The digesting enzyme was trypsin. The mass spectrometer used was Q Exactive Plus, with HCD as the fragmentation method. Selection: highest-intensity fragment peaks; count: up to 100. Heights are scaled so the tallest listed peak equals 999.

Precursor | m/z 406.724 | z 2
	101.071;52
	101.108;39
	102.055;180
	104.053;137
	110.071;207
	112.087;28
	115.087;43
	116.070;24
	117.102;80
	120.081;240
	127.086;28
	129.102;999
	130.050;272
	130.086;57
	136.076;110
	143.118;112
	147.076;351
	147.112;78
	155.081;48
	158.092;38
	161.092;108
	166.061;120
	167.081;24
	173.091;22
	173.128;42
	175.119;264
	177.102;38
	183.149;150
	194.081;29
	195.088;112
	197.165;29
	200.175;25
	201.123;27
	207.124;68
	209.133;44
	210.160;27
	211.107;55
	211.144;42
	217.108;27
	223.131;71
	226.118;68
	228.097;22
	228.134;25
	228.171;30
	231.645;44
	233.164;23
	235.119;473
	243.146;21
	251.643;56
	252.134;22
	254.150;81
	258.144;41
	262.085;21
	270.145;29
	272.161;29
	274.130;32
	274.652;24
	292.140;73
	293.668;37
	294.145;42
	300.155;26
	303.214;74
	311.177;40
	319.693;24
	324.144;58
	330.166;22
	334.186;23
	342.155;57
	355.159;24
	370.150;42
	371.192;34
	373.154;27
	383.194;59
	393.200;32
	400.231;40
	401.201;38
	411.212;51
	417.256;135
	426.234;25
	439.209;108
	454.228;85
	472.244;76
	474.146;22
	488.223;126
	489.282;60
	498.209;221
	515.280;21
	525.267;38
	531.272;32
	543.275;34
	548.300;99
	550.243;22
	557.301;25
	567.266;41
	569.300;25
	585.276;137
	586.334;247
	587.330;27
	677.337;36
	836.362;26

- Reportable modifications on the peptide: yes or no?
  No, there is none to report.

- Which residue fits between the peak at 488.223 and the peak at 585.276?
  The interval measures 97.053 and matches proline (P), residue mass 97.053.

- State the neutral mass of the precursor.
  Mass (neutral) 811.433 Da, computed as (m/z − 1.00728) × 2.

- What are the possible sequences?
  KVPHGFQ [0.95]

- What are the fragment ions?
  101.071 (Q immonium); 101.108 (a1); 110.071 (H immonium); 120.081 (F immonium); 130.050 (y1-17); 147.076 (y1); 200.175 (a2); 210.160 (b2-18); 211.144 (b2-17); 223.131 (b4-17(2+)); 228.171 (b2); 231.645 (b4(2+)); 251.643 (b5-17(2+)); 292.140 (internal PHG); 294.145 (y2); 334.186 (internal VPH); 342.155 (internal HGF); 439.209 (internal PHGF); 488.223 (y4); 585.276 (y5)

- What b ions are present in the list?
  b2 and b4.

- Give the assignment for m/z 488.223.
  m/z 488.223 represents y4, namely the last 4 residues (HGFQ), charge 1+.